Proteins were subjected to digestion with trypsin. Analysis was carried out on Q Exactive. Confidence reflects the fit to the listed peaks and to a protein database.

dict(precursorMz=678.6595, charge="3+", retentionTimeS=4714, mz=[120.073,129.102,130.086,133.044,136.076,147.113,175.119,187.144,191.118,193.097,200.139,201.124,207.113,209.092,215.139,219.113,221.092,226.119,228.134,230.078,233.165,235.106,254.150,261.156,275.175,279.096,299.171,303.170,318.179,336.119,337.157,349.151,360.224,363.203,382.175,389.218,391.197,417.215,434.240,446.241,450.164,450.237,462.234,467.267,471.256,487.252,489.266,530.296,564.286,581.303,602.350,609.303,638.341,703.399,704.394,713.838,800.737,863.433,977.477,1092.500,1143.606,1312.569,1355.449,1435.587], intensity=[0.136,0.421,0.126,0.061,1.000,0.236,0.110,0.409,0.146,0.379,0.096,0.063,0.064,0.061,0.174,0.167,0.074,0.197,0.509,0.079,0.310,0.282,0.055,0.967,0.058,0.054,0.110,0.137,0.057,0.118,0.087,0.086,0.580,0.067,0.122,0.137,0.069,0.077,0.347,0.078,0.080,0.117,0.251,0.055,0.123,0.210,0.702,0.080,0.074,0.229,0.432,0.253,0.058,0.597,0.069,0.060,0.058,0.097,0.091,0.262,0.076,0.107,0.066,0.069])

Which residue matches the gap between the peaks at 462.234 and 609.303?
Difference 147.069, in line with phenylalanine (F) (residue mass 147.068).

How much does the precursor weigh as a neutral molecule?
Applying (m/z − 1.00728) × 3 yields 2032.957 Da.

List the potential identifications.
GGIYAFLGYDNC(cam)TIEVNK
Certainty: firm

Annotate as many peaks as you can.
imm Y: 136.076
y2: 261.156
y4: 489.266
y6: 703.399
y3: 360.224
b3: 228.134
y5: 602.350
y1-H2O: 129.102
int(TI-CO): 187.144
int(GY-CO): 193.097
a5: 434.240
int(YA): 235.106
y9: 1092.500
b6: 609.303
b5: 462.234
y1: 147.113
a6: 581.303
int(TI): 215.139
int(AF): 219.113
int(AF-CO): 191.118
int(AFLG): 389.218
y1-NH3: 130.086
y4-H2O: 471.256
int(YAF): 382.175
int(GYD): 336.119
y7: 863.433
a3: 200.139
y8: 977.477
int(GYDN): 450.164
int(DN): 230.078
int(GY): 221.092
b4: 391.197
a4: 363.203
int(YA-CO): 207.113
imm C(cam): 133.044
int(FLG): 318.179
int(YD): 279.096

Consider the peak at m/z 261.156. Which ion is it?
The peak at m/z 261.156 is the ion y2, which here means the last 2 residues (NK), charge 1+.

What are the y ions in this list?
y1, y2, y3, y4, y5, y6, y7, y8 and y9.

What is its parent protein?
Merozoite surface protein P92 (PF92, Q8ID66), residues 55 to 72.

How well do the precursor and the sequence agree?
Theory gives m/z 678.6594; the error is then +0.1 ppm.